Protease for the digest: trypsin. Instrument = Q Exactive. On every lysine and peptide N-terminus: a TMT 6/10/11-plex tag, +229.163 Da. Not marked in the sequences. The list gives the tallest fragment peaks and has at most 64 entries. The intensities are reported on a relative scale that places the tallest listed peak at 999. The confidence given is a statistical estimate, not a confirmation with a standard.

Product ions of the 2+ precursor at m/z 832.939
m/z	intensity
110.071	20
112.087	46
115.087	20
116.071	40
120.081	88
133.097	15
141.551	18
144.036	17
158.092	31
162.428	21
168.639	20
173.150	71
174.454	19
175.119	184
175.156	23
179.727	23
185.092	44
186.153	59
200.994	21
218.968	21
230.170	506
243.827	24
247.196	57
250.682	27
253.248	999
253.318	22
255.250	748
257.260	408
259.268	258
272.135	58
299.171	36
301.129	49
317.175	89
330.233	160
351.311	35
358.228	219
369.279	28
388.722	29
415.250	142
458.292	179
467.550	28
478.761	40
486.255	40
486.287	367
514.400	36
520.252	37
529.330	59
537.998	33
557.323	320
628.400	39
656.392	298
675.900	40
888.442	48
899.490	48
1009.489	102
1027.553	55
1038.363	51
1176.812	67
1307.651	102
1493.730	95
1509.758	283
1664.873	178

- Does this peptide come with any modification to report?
  No, none to report.

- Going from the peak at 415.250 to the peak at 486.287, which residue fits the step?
  The observed gap, 71.037, agrees with the residue mass of alanine (A), 71.037.

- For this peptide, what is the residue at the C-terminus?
  Arginine, written R.

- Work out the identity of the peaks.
  - 175.119: y1+ +R
- 1009.489: y9+
- 1307.651: y13+
- 358.228: b1+ +Q
- 415.250: b2+ +G
- 486.287: b3+ +A
- 557.323: b4+ +A
- 656.392: b5+ +V
- 899.490: b7+ +WG
- 1027.553: b9+ +GA
- 158.092: y1-NH3+
- 272.135: y2-NH3+
- 520.252: y4-NH3+
- 330.233: a1+
- 458.292: a3+
- 529.330: a4+
- 628.400: a5+
- 1664.873: prec+
- 299.171: internal-GAAV
- 301.129: internal-WGG
- 112.087: R-NH3 immonium
- 120.081: F immonium
- 230.170: intact tag

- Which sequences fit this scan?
  QGAAVWGGATTFNR [0.99]

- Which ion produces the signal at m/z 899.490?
  For m/z 899.490, the assignment is b7+: the first 7 residues (QGAAVWG), charge 1+.

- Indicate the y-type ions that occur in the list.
  y1, y9 and y13.

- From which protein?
  Eukaryotic translation initiation factor 3 subunit B (KIW84_051174, A0A9D4WLU4, Pisum sativum), residues 234 to 247.

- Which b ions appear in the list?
  b1, b2, b3, b4, b5, b7 and b9.